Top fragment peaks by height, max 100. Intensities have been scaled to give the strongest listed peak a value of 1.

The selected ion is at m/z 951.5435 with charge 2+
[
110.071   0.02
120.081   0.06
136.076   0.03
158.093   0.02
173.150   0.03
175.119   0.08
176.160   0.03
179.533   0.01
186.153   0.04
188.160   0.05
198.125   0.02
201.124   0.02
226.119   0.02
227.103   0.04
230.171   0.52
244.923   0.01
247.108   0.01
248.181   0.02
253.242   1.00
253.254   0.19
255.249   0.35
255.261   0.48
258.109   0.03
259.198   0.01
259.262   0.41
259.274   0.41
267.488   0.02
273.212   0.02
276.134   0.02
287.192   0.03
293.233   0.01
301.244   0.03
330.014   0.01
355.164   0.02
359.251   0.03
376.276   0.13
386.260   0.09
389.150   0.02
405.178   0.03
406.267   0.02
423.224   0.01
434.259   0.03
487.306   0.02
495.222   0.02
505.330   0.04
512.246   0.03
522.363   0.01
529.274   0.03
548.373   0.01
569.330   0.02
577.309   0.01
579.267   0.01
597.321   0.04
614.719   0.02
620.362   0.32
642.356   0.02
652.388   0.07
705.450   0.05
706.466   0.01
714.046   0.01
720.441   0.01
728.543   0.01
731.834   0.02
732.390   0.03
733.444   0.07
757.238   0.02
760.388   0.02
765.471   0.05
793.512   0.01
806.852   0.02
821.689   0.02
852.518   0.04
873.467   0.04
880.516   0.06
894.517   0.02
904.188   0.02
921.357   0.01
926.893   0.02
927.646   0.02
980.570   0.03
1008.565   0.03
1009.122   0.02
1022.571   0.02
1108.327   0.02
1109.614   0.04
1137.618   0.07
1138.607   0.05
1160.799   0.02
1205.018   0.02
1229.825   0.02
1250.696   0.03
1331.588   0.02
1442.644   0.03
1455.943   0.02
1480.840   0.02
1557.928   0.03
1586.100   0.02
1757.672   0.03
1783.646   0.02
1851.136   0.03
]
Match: FK[TMT6plex]DIFQEIFEK[TMT6plex] (prob. 0.99)
PTMs: a TMT 6/10/11-plex tag on K2 and a TMT 6/10/11-plex tag on K11; Elemental formula: C86[13C]8H142N16[15N]2O23; Mass error: +1.1 ppm; Intensity explained: 26%; Cleavages seen: 8 of 10; Measured neutral mass: 1901.072 Da
Peaks accounted for:
- immonium F, 120.081
- intact tag, 230.171
- y1-NH3+, 359.251
- y1+, 376.276
- y2-H2O+, 487.306
- b2+, 505.330
- b3+, 620.362
- y3+, 652.388
- a4+, 705.450
- b4+, 733.444
- y4+, 765.471
- a5+, 852.518
- b5+, 880.516
- y5+, 894.517
- b6+, 1008.565
- y6+, 1022.571
- a7+, 1109.614
- b7+, 1137.618
- b8+, 1250.696

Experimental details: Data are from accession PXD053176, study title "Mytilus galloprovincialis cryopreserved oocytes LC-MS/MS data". Taxonomy: Mytilus galloprovincialis. Conditions of this sample: material: oocytes; multiplexed conditions: seawater control, DMSO 1.5 M, ethylene glycol 1.5 M, each cryoprotectant with flash freezing or monitored slow freezing; fraction: 6. The protease here was trypsin. The instrument in this experiment was LTQ Orbitrap Elite.